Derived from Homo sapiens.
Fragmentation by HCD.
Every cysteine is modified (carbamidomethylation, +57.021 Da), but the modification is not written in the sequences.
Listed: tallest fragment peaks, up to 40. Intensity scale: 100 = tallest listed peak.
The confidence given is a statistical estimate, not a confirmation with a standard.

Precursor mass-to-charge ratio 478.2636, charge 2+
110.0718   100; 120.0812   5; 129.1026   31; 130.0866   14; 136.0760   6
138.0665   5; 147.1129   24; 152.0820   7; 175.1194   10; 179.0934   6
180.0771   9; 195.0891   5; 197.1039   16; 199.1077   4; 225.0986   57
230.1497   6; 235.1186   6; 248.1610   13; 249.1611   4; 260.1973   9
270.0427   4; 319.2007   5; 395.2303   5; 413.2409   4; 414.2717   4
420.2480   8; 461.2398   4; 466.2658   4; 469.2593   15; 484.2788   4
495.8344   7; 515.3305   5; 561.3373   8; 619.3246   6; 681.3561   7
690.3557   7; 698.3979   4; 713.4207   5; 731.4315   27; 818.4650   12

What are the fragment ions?
y1 +K (147.1129); y2 +T (248.1610); y3 +A (319.2007); y4 +T (420.2480); y7 +PTL (731.4315); y8 +S (818.4650); b2 +HS (225.0986); y1-H2O (129.1026); y1-NH3 (130.0866); y2-H2O (230.1497); y7-H2O (713.4207); b6-H2O (619.3246); b7-H2O (690.3557); a2 (197.1039); prec-H2O^2+ (469.2593); PT internal (199.1077); PTLT internal (413.2409); PTLTA internal (484.2788); Imm-H (110.0718)

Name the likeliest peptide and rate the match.
HSPTLTATK
Confidence: 0.99

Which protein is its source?
Peroxisomal acyl-coenzyme A oxidase 2 (ACOX2, Q99424), residues 181 to 189.

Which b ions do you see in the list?
b2.

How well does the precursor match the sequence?
That is an error of -0.8 ppm, since the calculated m/z is 478.2640.

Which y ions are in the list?
y1, y2, y3, y4, y7 and y8.